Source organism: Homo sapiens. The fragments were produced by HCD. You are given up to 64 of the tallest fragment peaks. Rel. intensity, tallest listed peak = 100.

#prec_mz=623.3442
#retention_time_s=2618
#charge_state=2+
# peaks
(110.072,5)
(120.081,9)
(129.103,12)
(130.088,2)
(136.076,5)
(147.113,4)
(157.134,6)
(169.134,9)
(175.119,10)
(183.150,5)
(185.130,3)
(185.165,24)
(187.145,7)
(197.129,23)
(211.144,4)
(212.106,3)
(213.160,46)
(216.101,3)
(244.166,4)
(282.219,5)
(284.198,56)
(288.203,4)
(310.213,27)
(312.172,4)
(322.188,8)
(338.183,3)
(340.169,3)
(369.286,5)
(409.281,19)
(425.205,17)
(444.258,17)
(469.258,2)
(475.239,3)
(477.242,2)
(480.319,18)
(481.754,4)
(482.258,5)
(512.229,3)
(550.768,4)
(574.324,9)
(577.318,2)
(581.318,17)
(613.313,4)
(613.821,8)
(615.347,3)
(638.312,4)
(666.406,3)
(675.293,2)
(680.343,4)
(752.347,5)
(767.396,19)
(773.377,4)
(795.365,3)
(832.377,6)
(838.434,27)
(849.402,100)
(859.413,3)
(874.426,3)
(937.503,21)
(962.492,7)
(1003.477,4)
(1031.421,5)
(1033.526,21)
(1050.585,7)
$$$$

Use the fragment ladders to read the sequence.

Charge 2+ and m/z 623.3442 put the neutral mass of the precursor at 1244.674 Da.

y ladder, starting at 19.018 for water plus a proton, read from the C-terminus:
y1 175.119: +156.101 = R
y2 338.183: +163.064 = Y
y3 475.239: +137.056 = H
y4 638.312: +163.073 = Y
y5 752.347: +114.035 = N
y6 849.402: +97.055 = P
y7 962.492: +113.090 = L/I
y8 1033.526: +71.034 = A
Taking the last y ion from MH+ leaves 212.16 = a gap (could be L/I + V, in either order)

b ladder (N-terminus first), start = proton (1.007):
b2 213.160: +212.153 = a gap (could be L/I + V, in either order)
b3 284.198: +71.038 = A

What the steps support is <gap 212.153>ALPNYHYR; they leave the rest open. Mass does not tell L from I, so L stands for either.

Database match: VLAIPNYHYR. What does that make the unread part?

VL weighs 212.152, for the gap of 212.153.
Calculated mass 1244.667 Da; observed 1244.674 Da.

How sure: firm, 99%
Identified fragments: 110.07 = imm(H) | 136.08 = imm(Y) | 157.13 = int. LA-CO | 175.12 = y1 | 183.15 = int. IP-CO | 185.13 = int. LA | 185.17 = a2 | 211.14 = int. IP | 212.11 = int. PN | 213.16 = b2 | 284.20 = b3 | 338.18 = y2 | 425.21 = y6²⁺ | 475.24 = y3 | 512.23 = int. PNYH | 638.31 = y4 | 675.29 = int. PNYHY | 752.35 = y5 | 832.38 = y6-NH3 | 849.40 = y6 | 962.49 = y7 | 1033.53 = y8